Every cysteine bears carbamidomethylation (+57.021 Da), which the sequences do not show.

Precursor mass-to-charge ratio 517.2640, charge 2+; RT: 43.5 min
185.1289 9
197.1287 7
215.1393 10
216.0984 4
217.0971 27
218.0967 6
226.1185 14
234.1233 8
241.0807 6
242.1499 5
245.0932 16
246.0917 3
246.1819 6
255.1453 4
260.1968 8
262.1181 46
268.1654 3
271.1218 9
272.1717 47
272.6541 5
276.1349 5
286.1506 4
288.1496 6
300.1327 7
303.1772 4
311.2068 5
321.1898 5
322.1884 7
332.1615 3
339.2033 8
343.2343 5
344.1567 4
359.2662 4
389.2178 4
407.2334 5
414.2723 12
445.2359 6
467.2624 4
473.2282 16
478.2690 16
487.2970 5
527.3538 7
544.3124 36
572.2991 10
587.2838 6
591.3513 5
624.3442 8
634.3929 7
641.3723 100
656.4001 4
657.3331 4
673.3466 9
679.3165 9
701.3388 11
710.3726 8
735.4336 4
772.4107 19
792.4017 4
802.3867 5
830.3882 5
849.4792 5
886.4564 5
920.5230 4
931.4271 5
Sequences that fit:
- FNMPGALQR (prob. 99%)
Calculated mass: 1032.5175 Da
Mass error: -3.9 ppm
Cleavages seen: 5 of 8
Measured neutral mass: 1032.513 Da
Interpreted peaks: 226.1185 [int(PGA)]; 234.1233 [a(2)]; 242.1499 [int(GAL)]; 245.0932 [b(2)-NH3]; 262.1181 [b(2)]; 286.1506 [y(2)-NH3]; 303.1772 [y(2)]; 321.1898 [y(6)++]; 339.2033 [int(PGAL)]; 467.2624 [int(PGALQ)]; 487.2970 [y(4)]; 624.3442 [y(6)-NH3]; 641.3723 [y(6)]; 772.4107 [y(7)]; 886.4564 [y(8)]
Another precursor seems to contribute: MRQGVEEELAM[+15.9949]LK/3 at m/z 517.26, with 260.1968 [y(2)]; 288.1496 [b(2)]; 407.2334 [y(3)]; 473.2282 [b(4)]; 478.2690 [y(4)]; 572.2991 [b(5)]; 591.3513 [y(5)]; 701.3388 [b(6)]

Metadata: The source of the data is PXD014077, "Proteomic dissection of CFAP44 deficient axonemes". The sample was obtained from Leishmania mexicana MHOM/GT/2001/U1103. The study asks how loss of the axonemal protein CFAP44 changes the protein composition of the Leishmania mexicana flagellar axoneme. Flagellar skeletons were purified from CFAP44 knockout promastigotes and the parental Cas9 T7 line and compared by label-free quantitative proteomics. Sample conditions: strain: MHOM/GT/2001/U1103 Cas9 T7; material: flagellar skeletons (axonemes) of promastigotes; genotype: parental (Cas9 T7); extract: detergent- and salt-insoluble flagellar skeleton fraction. The enzyme used for digestion was trypsin. Instrument used: Q Exactive. Fragmentation used: HCD.